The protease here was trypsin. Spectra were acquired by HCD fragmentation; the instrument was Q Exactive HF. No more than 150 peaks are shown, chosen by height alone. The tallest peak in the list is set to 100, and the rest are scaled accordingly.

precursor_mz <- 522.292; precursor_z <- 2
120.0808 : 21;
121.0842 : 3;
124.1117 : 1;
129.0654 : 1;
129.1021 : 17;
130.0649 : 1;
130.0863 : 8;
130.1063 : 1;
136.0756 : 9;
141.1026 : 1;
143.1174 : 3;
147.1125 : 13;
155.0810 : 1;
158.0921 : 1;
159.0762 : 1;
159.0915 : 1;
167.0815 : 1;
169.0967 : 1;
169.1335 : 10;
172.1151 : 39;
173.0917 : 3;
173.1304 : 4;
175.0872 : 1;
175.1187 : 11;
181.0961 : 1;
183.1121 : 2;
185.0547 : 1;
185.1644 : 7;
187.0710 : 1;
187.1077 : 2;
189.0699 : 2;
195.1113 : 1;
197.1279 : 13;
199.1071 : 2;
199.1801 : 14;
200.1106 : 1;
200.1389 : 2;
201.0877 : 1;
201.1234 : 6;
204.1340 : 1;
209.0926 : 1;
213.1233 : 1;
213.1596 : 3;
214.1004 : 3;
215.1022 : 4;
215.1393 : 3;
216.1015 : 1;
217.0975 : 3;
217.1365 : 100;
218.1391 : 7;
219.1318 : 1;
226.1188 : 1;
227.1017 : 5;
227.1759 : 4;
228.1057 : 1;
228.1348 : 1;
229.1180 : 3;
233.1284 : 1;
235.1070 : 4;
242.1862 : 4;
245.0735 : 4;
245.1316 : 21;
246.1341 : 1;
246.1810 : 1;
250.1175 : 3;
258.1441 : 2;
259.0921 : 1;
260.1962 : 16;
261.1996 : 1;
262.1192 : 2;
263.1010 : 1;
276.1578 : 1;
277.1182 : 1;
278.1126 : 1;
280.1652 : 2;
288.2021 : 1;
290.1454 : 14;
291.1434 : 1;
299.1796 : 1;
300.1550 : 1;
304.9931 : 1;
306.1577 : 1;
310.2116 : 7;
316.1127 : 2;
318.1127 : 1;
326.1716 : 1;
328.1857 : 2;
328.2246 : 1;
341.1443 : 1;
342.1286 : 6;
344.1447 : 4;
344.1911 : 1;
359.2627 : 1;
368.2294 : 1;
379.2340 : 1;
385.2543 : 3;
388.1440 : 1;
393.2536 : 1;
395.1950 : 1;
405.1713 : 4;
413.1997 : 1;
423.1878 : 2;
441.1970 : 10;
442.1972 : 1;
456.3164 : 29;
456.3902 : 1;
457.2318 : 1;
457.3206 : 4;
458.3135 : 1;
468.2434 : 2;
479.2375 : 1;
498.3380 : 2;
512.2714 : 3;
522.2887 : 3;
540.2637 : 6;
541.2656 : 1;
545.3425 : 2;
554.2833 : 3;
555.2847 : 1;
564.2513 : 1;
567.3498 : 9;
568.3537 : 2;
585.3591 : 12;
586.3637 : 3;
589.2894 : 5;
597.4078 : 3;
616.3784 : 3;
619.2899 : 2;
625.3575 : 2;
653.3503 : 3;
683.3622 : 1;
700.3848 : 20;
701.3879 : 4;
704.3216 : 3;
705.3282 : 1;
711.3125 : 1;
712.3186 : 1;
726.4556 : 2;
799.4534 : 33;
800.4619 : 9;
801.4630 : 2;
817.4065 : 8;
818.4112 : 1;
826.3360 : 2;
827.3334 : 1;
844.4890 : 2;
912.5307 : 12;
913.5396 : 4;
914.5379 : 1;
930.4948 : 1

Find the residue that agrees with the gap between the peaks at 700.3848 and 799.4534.
Subtraction gives 99.0686, which matches the residue mass of valine (V) (99.0684).

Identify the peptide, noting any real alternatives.
1) MLVDEPVLK, probability 99%

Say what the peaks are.
- y1, 147.1125
- y2, 260.1962
- y3, 359.2627
- y4, 456.3164
- y5, 585.3591
- y6, 700.3848
- y7, 799.4534
- y8, 912.5307
- b2, 245.1316
- y1-H2O, 129.1021
- y1-NH3, 130.0863
- y2-H2O, 242.1862
- y5-H2O, 567.3498
- y6-NH3, 683.3622
- a2, 217.1365
- p++, 522.2887
- int(PV-CO), 169.1335
- int(LV-CO), 185.1644
- int(VD-CO), 187.1077
- int(PV), 197.1279
- int(EP-CO), 199.1071
- int(EP-H2O), 209.0926
- int(LV), 213.1596
- int(VD), 215.1022
- int(EP), 227.1017
- int(PVL), 310.2116
- int(EPV), 326.1716
- int(LVD), 328.1857
- int(DEP), 342.1286
- int(VDE), 344.1447
- int(VDEP), 441.1970
- y1-H2O iso1, 130.1063
- int(EP-CO) iso1, 200.1106
- a2 iso1, 218.1391
- int(EP) iso1, 228.1057
- b2 iso1, 246.1341
- y2 iso1, 261.1996
- int(VDEP) iso1, 442.1972
- y4 iso1, 457.3206
- y5-H2O iso1, 568.3537
- y5 iso1, 586.3637
- y6 iso1, 701.3879
- y7 iso1, 800.4619
- y7 iso2, 801.4630
- y8 iso1, 913.5396
- y8 iso2, 914.5379

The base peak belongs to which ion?
That's a2 at m/z 217.1365, in other words the first 2 residues (ML), charge 1+, minus CO.

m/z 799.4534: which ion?
Identity of m/z 799.4534: y7 - the last 7 residues (VDEPVLK), charge 1+.